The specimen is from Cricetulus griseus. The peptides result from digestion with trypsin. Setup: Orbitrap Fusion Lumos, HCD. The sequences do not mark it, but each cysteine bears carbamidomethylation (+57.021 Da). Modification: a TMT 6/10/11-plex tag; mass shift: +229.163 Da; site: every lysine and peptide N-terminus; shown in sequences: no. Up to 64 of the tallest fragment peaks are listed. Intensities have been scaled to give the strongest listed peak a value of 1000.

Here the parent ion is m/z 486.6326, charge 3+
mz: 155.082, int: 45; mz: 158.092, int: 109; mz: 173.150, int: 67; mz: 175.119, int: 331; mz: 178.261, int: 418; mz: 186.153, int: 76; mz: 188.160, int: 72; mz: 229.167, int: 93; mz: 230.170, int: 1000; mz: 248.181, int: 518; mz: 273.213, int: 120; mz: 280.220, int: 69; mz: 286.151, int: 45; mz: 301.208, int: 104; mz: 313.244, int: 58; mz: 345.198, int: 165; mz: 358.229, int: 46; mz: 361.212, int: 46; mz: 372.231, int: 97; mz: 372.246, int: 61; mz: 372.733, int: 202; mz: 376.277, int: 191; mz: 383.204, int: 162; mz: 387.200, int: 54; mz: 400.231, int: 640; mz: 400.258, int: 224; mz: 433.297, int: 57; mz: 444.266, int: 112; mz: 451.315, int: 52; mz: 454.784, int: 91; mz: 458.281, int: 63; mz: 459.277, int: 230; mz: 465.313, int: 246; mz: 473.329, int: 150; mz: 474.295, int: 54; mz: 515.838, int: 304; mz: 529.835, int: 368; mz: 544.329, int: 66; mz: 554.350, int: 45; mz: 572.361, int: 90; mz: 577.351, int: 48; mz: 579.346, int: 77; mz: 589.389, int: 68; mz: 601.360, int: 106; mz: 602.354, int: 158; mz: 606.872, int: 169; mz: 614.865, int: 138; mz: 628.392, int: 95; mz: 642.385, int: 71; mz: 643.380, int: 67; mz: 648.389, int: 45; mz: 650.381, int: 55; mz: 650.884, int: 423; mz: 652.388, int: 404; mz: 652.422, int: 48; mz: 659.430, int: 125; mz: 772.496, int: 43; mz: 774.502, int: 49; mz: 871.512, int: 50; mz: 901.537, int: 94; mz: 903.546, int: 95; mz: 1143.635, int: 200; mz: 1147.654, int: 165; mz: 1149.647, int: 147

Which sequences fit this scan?
1) AASLKEPGAR | 0.99

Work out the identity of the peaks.
y1 175.119, y4 400.231, y9^2 579.346, b1 301.208, b2 372.246, b3 459.277, b4 572.361, b5^2 465.313, b6^2 529.835, b8^2 606.872, b9^2 642.385, y1-17 158.092, y3-17 286.151, y4-17 383.204, b4-18 554.350, a1 273.213, tag ion 230.170

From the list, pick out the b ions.
b1, b2, b3, b4, b5, b6, b8 and b9.

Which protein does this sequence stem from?
SH3 domain-binding protein 1 (Sh3bp1, A0A9J7FI54), residues 380 to 389; it is shared, with other genes numbering 3.

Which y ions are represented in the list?
y1, y4 and y9.